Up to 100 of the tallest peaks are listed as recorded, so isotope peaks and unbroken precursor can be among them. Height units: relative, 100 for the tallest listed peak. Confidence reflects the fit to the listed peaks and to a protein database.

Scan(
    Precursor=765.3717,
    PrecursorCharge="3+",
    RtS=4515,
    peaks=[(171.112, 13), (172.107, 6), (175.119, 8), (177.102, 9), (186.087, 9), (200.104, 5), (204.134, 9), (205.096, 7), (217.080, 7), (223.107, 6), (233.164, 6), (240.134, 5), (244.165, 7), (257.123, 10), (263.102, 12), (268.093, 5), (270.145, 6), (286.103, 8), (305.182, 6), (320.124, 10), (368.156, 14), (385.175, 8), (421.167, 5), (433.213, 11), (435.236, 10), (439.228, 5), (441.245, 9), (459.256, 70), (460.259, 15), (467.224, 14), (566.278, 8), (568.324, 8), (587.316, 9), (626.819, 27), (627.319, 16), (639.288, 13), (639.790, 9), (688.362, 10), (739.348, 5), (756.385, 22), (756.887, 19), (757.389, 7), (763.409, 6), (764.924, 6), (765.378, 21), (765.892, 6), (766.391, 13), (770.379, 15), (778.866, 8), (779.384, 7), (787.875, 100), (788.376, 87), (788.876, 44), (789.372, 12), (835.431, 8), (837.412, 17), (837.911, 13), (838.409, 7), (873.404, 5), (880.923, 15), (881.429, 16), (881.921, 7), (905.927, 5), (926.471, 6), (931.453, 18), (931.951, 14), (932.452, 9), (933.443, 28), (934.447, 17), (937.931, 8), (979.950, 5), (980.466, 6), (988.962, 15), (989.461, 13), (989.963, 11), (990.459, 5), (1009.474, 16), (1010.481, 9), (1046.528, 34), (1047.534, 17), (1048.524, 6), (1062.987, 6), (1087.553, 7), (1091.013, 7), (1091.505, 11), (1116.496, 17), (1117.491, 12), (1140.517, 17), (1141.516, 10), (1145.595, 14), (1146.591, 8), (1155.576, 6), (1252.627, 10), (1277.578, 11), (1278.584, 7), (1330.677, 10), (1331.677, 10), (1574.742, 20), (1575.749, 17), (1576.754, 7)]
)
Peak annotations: b2 = 171.11; internal-GF-CO = 177.10; y2 = 204.13; internal-GF = 205.10; internal-DT = 217.08; internal-FD = 263.10; y3 = 305.18; internal-GFD = 320.12; b4 = 433.21; internal-PSLH = 435.24; y5-H2O = 441.25; y5 = 459.26; y5+i = 460.26; internal-PSLHM = 566.28; y7 = 587.32; y12(2+) = 639.29; y12(2+)+i = 639.79; y8 = 688.36; y14(2+) = 739.35; y15-H2O(2+) = 778.87; y15(2+) = 787.88; y15(2+)+i = 788.38; y15(2+)+2i = 788.88; y15(2+)+3i = 789.37; y9 = 835.43; y16(2+) = 837.41; y16(2+)+i = 837.91; y16(2+)+2i = 838.41; y17(2+) = 880.92; y17(2+)+i = 881.43; y18(2+) = 931.45; y18(2+)+i = 931.95; y18(2+)+2i = 932.45; y19-H2O(2+) = 979.95; y19(2+) = 988.96; y19(2+)+i = 989.46; y19(2+)+2i = 989.96; y19(2+)+3i = 990.46; y10 = 1009.47; y10+i = 1010.48; y21(2+) = 1091.01; y11 = 1140.52; y11+i = 1141.52; y12 = 1277.58; y12+i = 1278.58; y15 = 1574.74; y15+i = 1575.75; y15+2i = 1576.75
What it could be:
#1 LGFDTSVPSLHMC(pam)FTGAPGTGK, 0.90
Modifications: propionamide on C13; Elemental formula: C101H156N26O31S2; Theoretical neutral mass: 2293.0871 Da; Error: +2.7 ppm; Explained intensity: 59%; Bond coverage: 17 of 21; Protein: CbbX protein (cbbX, D8LPQ0); Order not fixed by the main ion series: S9-L10, G16-A17, P18-G19, G21-K22

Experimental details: Sample: Ectocarpus siliculosus. Experimental condition: strain: Ec32; material: histones from isolated nuclei; extract: acid-extracted histones, SDS-PAGE gel band, protease digest. Enzymatic digestion was performed using trypsin. Precursors were fragmented using HCD; instrument: Q Exactive HF-X.